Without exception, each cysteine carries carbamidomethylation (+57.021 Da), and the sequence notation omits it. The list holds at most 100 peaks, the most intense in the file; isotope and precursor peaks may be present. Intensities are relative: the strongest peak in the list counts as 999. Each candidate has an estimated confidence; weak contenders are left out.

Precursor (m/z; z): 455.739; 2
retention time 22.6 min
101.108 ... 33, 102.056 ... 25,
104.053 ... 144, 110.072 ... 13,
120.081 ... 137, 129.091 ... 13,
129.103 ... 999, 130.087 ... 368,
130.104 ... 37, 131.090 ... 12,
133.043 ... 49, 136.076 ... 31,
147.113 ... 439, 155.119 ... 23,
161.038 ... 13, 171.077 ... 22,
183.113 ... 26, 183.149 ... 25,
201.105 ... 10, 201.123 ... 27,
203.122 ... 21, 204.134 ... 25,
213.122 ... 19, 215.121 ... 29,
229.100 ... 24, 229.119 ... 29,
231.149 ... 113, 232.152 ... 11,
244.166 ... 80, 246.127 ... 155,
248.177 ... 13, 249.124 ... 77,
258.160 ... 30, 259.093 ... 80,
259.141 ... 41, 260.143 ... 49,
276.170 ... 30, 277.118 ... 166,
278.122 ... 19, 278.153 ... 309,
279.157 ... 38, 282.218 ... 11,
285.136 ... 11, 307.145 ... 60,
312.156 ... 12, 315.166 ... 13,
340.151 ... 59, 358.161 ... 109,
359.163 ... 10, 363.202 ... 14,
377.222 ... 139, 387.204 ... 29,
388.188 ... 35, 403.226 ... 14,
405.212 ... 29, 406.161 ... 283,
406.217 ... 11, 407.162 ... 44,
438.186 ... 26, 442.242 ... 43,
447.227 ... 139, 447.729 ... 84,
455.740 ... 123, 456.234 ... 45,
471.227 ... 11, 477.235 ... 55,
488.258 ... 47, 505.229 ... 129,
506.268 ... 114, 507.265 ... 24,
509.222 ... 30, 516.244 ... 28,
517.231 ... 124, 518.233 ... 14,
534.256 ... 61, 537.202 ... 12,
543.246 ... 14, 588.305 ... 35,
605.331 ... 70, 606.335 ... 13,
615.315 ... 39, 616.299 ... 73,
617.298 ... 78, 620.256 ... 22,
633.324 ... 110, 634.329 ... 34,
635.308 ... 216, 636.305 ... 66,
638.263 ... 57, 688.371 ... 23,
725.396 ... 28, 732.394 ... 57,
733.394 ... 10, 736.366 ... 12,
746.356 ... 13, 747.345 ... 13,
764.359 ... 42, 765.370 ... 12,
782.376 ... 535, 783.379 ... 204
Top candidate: KFEEVMK (prob. 99%)
Modifications: none
Molecular formula: C41H67N9O12S
Theoretical neutral mass: 909.4630 Da
Share of listed intensity explained: 81%
Backbone bonds with an ion: 6 of 6
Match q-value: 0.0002
Measured neutral mass: 909.463 Da
Labelled peaks: a1+ 101.108 | E immonium 102.056 | M immonium 104.053 | F immonium 120.081 | y1-H2O+ 129.103 | y1-NH3+ 130.087 | y1-H2O+ iso1 130.104 | y1-NH3+ iso1 131.090 | y1+ 147.113 | EV-CO internal 201.123 | EV internal 229.119 | a2+ 248.177 | FE-CO internal 249.124 | b2-H2O+ 258.160 | EE internal 259.093 | b2-NH3+ 259.141 | y2-H2O+ 260.143 | b2+ 276.170 | FE internal 277.118 | FE internal iso1 278.122 | y2+ 278.153 | y2+ iso1 279.157 | EEV-H2O internal 340.151 | EEV internal 358.161 | EEV internal iso1 359.163 | y3+ 377.222 | b3-H2O+ 387.204 | b3-NH3+ 388.188 | b3+ 405.212 | FEE internal 406.161 | b3+ iso1 406.217 | FEE internal iso1 407.162 | prec-NH3++ 447.227 | prec-NH3++ iso1 447.729 | prec++ 455.740 | y4-H2O+ 488.258 | FEEV internal 505.229 | y4+ 506.268 | b4-H2O+ 516.244 | b4-NH3+ 517.231 | b4-NH3+ iso1 518.233 | b4+ 534.256 | a5+ 605.331 | a5+ iso1 606.335 | b5-H2O+ 615.315 | b5-NH3+ 616.299 | y5-H2O+ 617.298 | b5+ 633.324 | b5+ iso1 634.329 | y5+ 635.308 | a6+ 736.366 | b6-H2O+ 746.356 | b6-NH3+ 747.345 | b6+ 764.359 | y6+ 782.376 | y6+ iso1 783.379

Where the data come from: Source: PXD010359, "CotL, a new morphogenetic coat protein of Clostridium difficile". The analysed material came from Clostridioides difficile 630. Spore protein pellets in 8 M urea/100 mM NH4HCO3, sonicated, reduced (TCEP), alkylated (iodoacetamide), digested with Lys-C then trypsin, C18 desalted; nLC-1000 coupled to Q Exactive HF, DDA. Conditions of this sample: strain: 630; material: spores; extract: total spore proteins, urea 8 M. Digestion was done with trypsin. The instrument was Q Exactive HF, and the fragmentation method was HCD.